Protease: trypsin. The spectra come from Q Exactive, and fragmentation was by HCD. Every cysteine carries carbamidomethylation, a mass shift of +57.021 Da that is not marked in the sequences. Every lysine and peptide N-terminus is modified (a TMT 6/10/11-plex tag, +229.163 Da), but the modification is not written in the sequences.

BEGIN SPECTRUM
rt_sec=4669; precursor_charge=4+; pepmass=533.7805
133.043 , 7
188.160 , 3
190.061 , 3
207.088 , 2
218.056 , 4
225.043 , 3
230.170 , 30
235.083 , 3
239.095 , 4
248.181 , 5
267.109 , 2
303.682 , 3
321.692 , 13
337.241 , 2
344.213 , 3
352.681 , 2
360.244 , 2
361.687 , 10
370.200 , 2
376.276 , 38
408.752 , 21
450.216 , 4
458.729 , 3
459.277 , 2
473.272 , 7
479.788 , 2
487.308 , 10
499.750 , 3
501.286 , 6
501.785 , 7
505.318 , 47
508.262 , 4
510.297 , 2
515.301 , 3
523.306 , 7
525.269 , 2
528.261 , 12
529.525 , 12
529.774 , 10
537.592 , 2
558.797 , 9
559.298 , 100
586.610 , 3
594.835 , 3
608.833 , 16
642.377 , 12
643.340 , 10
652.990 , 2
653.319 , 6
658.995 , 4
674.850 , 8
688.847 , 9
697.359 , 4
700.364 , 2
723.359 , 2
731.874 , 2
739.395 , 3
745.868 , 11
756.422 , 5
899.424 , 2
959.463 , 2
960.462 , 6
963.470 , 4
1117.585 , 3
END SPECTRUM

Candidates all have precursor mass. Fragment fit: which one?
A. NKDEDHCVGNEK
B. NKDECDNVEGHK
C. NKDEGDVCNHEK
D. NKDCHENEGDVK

Final answer: C, NKDEGDVCNHEK. b and y ions matched: 5 for A, 4 for B, 16 for C and 3 for D.

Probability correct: 99%
Assignments: y1 +K 376.276 | y2 +E 505.318 | y3 +H 642.377 | y3++ 321.692 | y4 +N 756.422 | y5++ +C 458.729 | y6++ +V 508.262 | b1 +N 344.213 | b3++ +KD 408.752 | b4++ +E 473.272 | b5++ +G 501.785 | b6 +D 1117.585 | b6++ 559.298 | b7++ +V 608.833 | b8++ +C 688.847 | b9++ +N 745.868 | y2-H2O 487.308 | y4-NH3 739.395 | y4-NH3++ 370.200 | y5-NH3 899.424 | y5-NH3++ 450.216 | y6-NH3++ 499.750 | precursor-NH3++++ 529.525 | int(HE) 267.109 | imm. C(cam) 133.043 | whole tag 230.170 | precursor-NH3++++ 13C 529.774